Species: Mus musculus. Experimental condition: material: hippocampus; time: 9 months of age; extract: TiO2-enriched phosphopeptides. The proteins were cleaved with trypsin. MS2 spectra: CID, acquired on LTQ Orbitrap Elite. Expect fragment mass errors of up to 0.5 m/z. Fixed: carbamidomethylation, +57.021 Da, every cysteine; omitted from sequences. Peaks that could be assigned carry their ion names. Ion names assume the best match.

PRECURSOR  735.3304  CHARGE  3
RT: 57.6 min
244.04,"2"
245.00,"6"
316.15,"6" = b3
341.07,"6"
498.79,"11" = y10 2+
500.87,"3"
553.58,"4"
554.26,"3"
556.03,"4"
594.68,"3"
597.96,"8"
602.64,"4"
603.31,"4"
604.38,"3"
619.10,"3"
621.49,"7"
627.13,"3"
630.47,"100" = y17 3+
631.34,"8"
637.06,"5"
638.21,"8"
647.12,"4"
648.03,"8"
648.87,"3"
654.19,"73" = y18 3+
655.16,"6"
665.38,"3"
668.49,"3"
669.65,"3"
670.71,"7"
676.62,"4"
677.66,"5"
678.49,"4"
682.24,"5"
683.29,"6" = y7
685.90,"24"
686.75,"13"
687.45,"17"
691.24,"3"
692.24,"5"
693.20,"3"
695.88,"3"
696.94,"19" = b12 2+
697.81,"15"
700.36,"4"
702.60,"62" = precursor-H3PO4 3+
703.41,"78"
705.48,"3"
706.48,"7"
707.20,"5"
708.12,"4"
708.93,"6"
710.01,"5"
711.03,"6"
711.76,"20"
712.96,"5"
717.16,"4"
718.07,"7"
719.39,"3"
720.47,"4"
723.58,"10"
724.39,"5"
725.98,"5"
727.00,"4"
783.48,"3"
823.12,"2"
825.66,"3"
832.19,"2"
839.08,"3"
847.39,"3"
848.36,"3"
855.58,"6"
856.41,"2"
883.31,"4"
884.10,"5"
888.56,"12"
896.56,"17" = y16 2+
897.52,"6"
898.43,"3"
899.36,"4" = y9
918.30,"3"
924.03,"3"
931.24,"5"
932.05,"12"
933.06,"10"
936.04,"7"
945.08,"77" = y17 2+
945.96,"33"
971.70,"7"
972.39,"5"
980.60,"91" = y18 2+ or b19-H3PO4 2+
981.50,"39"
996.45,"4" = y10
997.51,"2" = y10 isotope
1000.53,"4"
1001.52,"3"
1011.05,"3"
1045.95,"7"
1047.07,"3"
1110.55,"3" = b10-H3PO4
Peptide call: IMAPPERDMS(ph)PSEGDVAPPK 0.99
Modified residues: phosphorylation on S10; Molecular formula: C90H147N24O34PS2; Bonds covered: 7 of 19; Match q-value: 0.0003; Protein match: Capping protein inhibiting regulator of actin like (Cracdl, E9Q3M9); Protein positions: 561-580; Taxon: Mus musculus; Residues whose order the peaks leave open: I1-M2, P5-S10, G14-K20